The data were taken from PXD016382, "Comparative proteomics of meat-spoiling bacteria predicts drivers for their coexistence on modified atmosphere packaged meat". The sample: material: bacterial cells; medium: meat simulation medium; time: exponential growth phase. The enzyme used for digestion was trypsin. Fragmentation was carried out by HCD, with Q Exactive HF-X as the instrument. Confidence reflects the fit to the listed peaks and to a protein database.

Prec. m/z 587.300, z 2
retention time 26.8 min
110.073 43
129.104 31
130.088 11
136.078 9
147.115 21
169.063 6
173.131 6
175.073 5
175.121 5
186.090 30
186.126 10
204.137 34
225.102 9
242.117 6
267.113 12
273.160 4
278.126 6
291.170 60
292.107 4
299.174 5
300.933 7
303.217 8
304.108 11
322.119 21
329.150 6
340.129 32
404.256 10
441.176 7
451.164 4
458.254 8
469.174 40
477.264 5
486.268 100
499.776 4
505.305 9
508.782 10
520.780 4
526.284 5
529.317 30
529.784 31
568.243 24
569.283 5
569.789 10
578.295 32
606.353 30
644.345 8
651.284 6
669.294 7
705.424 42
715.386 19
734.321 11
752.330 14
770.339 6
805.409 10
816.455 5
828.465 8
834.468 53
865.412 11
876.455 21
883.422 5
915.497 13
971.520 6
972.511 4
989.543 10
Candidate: DSHEVTTISGK (99%)
Matched intensity: 72% | From protein: Response regulator transcription factor (RAK27_15070, A0AAW9JWJ3) | Protein positions: 141-151 | Measured neutral mass: 1172.585 Da | Residues the ladder does not order: none
Assigned peaks:
110.073  imm(H)
129.104  y1-H2O
130.088  y1-NH3
147.115  y1
175.073  a2
186.126  y2-H2O
204.137  y2
225.102  internal SH
267.113  internal HE
273.160  y3-H2O
291.170  y3
322.119  b3-H2O
340.129  b3
404.256  y4
441.176  a4
451.164  b4-H2O
469.174  b4
477.264  y9-H2O++
486.268  y9++
505.305  y5
520.780  y10-H2O++
529.784  y10++
568.243  b5
578.295  prec-H2O++
606.353  y6
651.284  b6-H2O
669.294  b6
705.424  y7
752.330  b7-H2O
770.339  b7
816.455  y8-H2O
834.468  y8
865.412  b8-H2O
883.422  b8
971.520  y9